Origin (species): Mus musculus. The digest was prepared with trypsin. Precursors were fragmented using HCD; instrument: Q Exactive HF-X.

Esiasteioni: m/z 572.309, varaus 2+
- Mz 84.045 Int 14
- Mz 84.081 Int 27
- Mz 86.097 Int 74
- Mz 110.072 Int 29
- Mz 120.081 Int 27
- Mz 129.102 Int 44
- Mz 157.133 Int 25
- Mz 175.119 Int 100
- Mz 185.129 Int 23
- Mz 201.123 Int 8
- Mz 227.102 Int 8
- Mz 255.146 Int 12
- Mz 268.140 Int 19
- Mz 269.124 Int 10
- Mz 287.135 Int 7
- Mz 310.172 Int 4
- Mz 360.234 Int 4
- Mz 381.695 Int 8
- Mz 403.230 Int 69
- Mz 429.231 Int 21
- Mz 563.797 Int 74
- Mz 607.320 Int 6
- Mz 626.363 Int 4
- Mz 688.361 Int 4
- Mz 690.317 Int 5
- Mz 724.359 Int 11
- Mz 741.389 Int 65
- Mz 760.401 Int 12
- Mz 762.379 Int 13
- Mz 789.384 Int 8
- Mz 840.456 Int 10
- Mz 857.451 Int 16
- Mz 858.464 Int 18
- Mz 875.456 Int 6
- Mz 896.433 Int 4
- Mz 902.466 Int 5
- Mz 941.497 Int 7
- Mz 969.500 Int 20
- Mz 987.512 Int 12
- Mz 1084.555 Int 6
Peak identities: immonium E-H2O (84.045), immonium L/I (86.097), y(1) (175.119), b(2)-H2O (268.140), b(2)-NH3 (269.124), y(2)-NH3 (287.135), y(3) (403.230), p-NH3 2+ (563.797), b(6) (626.363), y(6) (688.361), b(7)-NH3 (724.359), b(7) (741.389), b(8) (840.456), y(8) (858.464), b(9) (969.500), y(9) (987.512)
Putative peptide: REGLGLDVER
Estimated confidence: 99%
PTMs: none; Monoisotopic mass: 1142.6044 Da; Intensity explained: 61%; Source protein: NF-kappa-B-repressing factor (Nkrf, Q8BY02); Position in protein: 588-597; Measured neutral mass: 1142.603 Da; Order not shown by the fragments: G3-L4, G5-L6